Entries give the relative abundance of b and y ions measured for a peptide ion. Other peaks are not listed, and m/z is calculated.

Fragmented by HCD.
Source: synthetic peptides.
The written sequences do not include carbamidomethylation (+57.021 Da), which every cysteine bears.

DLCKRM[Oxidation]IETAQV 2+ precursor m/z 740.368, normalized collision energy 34
"118.086","0.09" [y1+] "229.118","1.00" [b2+] "246.145","0.36" [y2+] "317.182","0.07" [y3+] "389.149","0.16" [b3+] "410.694","0.06" [b6++]
"467.236","0.04" [b7++] "531.757","0.19" [b8++] "582.281","0.21" [b9++] "617.800","0.19" [b10++] "626.313","0.44" [y10++] "673.345","0.20" [b5+]
"681.829","0.33" [b11++] "682.855","0.06" [y11++] "820.380","0.05" [b6+] "933.464","0.11" [b7+] "1062.507","0.17" [b8+] "1163.555","0.06" [b9+]
"1234.592","0.18" [b10+]

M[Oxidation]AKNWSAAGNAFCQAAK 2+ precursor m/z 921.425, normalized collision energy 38
"147.113","0.53" [y1+] "218.150","0.18" [y2+] "219.080","0.47" [b2+] "289.187","0.24" [y3+] "347.175","0.11" [b3+] "417.246","0.24" [y4+]
"461.218","0.45" [b4+] "559.756","0.20" [b11++] "577.276","1.00" [y5+] "724.345","0.40" [y6+] "795.382","0.43" [y7+] "966.446","0.70" [y9+]
"1037.483","0.49" [y10+] "1108.520","0.22" [y11+] "1195.552","0.54" [y12+] "1381.632","0.15" [y13+]

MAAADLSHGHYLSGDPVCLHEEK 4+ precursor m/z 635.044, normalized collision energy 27
"147.113","0.12" [y1+] "203.085","0.59" [b2+] "274.122","0.31" [b3+] "276.155","0.09" [y2+] "345.159","0.05" [b4+] "405.198","0.05" [y3+]
"408.189","0.08" [y6++] "496.224","0.08" [b10++] "506.250","0.92" [y8++] "509.561","0.03" [b15+++] "542.257","0.16" [y4+] "563.763","0.07" [y9++]
"573.270","0.06" [b6+] "577.756","0.07" [b11++] "580.939","0.04" [y15+++] "592.274","0.13" [y10++] "634.298","0.04" [b12++] "655.341","0.13" [y5+]
"655.635","0.05" [y17+++] "692.332","0.13" [y12++] "693.330","0.12" [y18+++] "706.325","0.09" [b14++] "755.352","0.45" [y20+++] "763.838","0.52" [b15++]
"773.864","0.08" [y13++] "779.031","1.00" [y21+++] "802.710","0.63" [y22+++] "812.365","0.09" [b16++] "815.372","0.32" [y6+] "982.950","0.07" [y17++]
"1011.493","0.26" [y8+] "1183.541","0.06" [y10+] "1270.573","0.12" [y11+]

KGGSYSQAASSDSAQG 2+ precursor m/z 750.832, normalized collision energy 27
"204.098","0.80" [y2+] "275.135","0.13" [y3+] "330.177","0.02" [b4+] "362.167","0.06" [y4+] "390.188","0.04" [b8++] "425.706","0.09" [b9++]
"469.222","0.12" [b10++] "477.194","0.03" [y5+] "493.241","0.16" [b5+] "512.738","0.02" [b11++] "564.226","0.07" [y6+] "570.252","0.17" [b12++]
"580.273","0.11" [b6+] "613.768","0.44" [b13++] "649.286","0.13" [b14++] "651.258","0.18" [y7+] "708.331","0.32" [b7+] "713.316","0.17" [b15++]
"722.295","0.11" [y8+] "779.368","0.50" [b8+] "793.332","0.04" [y9+] "850.405","0.94" [b9+] "937.437","0.43" [b10+] "1008.423","0.03" [y11+]
"1024.469","0.20" [b11+] "1139.496","0.38" [b12+] "1226.528","0.38" [b13+] "1297.566","1.00" [b14+]